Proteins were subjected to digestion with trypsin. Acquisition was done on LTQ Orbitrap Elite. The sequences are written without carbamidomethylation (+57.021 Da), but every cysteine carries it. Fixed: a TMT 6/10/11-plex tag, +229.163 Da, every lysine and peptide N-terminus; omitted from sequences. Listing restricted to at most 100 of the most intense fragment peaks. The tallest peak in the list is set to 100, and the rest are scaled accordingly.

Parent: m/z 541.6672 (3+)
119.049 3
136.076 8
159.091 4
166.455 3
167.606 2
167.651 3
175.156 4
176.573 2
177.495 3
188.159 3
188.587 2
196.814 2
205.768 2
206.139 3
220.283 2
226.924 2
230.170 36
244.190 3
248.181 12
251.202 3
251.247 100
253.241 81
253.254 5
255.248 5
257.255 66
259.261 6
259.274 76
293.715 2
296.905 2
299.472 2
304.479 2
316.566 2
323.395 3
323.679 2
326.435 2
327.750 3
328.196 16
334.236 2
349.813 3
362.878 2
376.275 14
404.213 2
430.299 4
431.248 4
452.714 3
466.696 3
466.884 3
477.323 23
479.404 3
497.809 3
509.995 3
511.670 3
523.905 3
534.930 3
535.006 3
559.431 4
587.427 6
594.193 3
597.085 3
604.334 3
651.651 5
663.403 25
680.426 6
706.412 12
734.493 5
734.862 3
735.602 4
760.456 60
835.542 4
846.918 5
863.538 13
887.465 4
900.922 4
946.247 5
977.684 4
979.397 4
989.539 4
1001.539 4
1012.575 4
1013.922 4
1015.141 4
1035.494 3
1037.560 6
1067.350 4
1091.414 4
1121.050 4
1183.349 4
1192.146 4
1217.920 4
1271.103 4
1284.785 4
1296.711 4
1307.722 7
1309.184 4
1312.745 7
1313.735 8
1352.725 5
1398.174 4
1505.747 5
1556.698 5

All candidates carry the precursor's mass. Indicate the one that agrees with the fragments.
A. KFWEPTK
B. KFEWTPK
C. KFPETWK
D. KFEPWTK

D, i.e. KFEPWTK. Series b and y, matched ions: 4 for A, 5 for B, 4 for C and 7 for D.

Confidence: almost certain
Fragment assignments: [(159.091, "imm. W"), (230.170, "whole tag"), (376.275, "y1"), (477.323, "y2"), (559.431, "a1"), (587.427, "b1"), (663.403, "y3"), (734.493, "b2"), (760.456, "y4"), (835.542, "a3"), (863.538, "b3")]